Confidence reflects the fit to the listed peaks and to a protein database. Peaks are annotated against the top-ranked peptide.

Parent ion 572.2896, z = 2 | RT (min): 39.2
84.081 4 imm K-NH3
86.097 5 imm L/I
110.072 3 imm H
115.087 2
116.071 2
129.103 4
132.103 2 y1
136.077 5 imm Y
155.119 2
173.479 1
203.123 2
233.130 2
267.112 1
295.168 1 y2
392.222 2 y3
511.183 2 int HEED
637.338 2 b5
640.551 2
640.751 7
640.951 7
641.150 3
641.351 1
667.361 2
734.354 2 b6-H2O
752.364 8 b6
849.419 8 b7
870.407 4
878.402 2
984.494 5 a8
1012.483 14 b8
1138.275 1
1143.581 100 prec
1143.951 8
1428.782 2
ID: KLHEEDPYI [almost certain]
Formula: C52H78N12O17; Intensity explained: 75%; Bond coverage: 4 of 8; Source protein: Zinc finger protein 639 (ZNF639, Q9UID6)

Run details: Species of origin: Homo sapiens. Sample conditions: run type: fraction series; strain: SK-N-MC expressing HLA-A*02:01; material: cells; health: Ewing sarcoma; treatment: untreated; extract: HLA class I peptides (bb7.2 immunoprecipitation); fraction: 7. The peptides under study were measured in the absence of a protease digestion step. Mass spectrometer used: Orbitrap Fusion.